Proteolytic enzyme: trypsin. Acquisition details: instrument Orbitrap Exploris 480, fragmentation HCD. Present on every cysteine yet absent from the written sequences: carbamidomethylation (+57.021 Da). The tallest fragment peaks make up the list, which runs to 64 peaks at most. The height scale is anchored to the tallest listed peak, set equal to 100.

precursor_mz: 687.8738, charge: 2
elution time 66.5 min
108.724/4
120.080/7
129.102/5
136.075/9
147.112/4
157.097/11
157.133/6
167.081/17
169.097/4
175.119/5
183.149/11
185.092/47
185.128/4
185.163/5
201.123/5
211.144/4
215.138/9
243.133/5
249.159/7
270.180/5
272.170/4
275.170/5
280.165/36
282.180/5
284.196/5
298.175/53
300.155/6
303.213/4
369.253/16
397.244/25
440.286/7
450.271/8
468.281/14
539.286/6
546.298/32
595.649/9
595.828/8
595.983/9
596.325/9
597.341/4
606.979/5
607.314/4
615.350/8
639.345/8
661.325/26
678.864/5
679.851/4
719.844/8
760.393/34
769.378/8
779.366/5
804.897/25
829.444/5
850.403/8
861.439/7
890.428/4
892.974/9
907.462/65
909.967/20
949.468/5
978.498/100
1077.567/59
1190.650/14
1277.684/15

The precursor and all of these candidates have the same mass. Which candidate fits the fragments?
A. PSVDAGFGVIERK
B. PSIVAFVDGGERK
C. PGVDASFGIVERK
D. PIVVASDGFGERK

Choice B, PSIVAFVDGGERK.

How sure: 99%
Fragment annotation:
147.112  y1
303.213  y2
546.298  y5
661.325  y6
760.393  y7
907.462  y8
978.498  y9
1077.567  y10
539.286  y10^2
1190.650  y11
595.828  y11^2
1277.684  y12
639.345  y12^2
185.092  b2
298.175  b3
397.244  b4
468.281  b5
615.350  b6
829.444  b8
129.102  y1-H2O
890.428  y8-NH3
167.081  b2-H2O
280.165  b3-H2O
450.271  b5-H2O
597.341  b6-H2O
157.097  a2
270.180  a3
440.286  a5
678.864  precursor-H2O^2
201.123  internal SI
284.196  internal IVA
120.080  imm(F)
596.325  y11^2 13C